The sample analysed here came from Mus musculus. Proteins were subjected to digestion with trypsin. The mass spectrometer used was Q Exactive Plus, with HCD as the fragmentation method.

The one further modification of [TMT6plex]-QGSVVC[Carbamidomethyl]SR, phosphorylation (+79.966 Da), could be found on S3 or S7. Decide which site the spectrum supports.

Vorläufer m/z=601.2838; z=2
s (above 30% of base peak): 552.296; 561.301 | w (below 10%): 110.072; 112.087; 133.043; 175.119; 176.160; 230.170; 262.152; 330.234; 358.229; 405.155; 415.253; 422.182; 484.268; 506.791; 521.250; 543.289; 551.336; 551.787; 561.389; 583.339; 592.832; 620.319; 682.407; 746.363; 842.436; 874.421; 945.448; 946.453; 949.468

A modification at S3 accounts for y3+ at 422.182, y4+ at 521.250 and y5+ at 620.319, whereas one at S7 does not. The peptide is [TMT6plex]-QGS[Phospho]VVC[Carbamidomethyl]SR; the site is S3.

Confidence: near certain, 99%
What each peak is: 112.087 is imm. R-NH3 | 133.043 is imm. C(cam) | 175.119 is y1+ | 230.170 is whole tag | 262.152 is y2+ | 330.234 is a1+ | 358.229 is b1+ | 405.155 is y3-NH3+ | 415.253 is b2+ | 422.182 is y3+ | 484.268 is b3-H3PO4+ | 521.250 is y4+ | 552.296 is precursor-H3PO4++ | 583.339 is b4-H3PO4+ | 620.319 is y5+ | 682.407 is b5-H3PO4+ | 746.363 is y7-H3PO4+ | 842.436 is b6-H3PO4+